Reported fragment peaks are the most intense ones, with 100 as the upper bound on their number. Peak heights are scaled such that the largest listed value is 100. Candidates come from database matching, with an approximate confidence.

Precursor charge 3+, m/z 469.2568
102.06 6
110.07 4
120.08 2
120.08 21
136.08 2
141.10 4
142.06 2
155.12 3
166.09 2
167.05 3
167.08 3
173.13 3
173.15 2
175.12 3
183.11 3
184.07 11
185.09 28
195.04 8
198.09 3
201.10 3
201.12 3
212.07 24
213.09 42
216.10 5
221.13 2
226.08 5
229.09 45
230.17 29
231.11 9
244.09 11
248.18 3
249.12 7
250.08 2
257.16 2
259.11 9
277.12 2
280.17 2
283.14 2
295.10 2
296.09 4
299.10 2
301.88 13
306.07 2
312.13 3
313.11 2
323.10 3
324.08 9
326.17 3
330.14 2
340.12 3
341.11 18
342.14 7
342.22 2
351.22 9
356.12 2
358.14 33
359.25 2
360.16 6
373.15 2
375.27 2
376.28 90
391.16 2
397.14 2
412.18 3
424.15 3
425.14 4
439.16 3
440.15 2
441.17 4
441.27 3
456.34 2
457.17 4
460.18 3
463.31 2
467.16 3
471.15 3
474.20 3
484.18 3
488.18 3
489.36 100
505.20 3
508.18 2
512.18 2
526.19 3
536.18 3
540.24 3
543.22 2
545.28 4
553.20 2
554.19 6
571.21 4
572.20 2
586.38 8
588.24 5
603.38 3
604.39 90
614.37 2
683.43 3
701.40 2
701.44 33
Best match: NNEFTVPDLK[TMT6plex]
Chance of being right: 99%
Calculated monoisotopic mass: 1404.7452 Da; Intensity explained: 77%; Bond coverage: 7 of 9; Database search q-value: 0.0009
Annotation: 376.28 (y1+), 489.36 (y2+), 604.39 (y3+), 701.44 (y4+), 351.22 (y4++), 229.09 (b2+), 358.14 (b3+), 505.20 (b4+), 359.25 (y1-NH3+), 586.38 (y3-H2O+), 683.43 (y4-H2O+), 342.22 (y4-H2O++), 212.07 (b2-NH3+), 340.12 (b3-H2O+), 341.11 (b3-NH3+), 488.18 (b4-NH3+), 588.24 (b5-H2O+), 201.10 (a2+), 330.14 (a3+), 173.13 (internal-TV-CO), 183.11 (internal-TV-H2O), 185.09 (internal-PD-CO), 201.12 (internal-TV), 213.09 (internal-PD), 216.10 (internal-NE-CO), 221.13 (internal-FT-CO), 226.08 (internal-NE-H2O), 231.11 (internal-FT-H2O), 244.09 (internal-NE), 249.12 (internal-FT), 259.11 (internal-EF-H2O), 277.12 (internal-EF), 326.17 (internal-PDL), 373.15 (internal-NEF-H2O), 391.16 (internal-NEF), 102.06 (E immonium), 120.08 (F immonium), 230.17 (tag ion)

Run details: The biological source of the sample is Mus musculus. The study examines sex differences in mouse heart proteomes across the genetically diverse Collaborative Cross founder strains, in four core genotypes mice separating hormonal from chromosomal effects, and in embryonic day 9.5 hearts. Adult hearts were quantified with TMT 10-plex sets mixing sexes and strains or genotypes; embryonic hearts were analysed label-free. The sample: material: heart; mixed conditions: sexes and strains or genotypes in one TMT set; fraction: 3. The peptides come from proteins digested with trypsin. Acquisition: HCD on Q Exactive HF.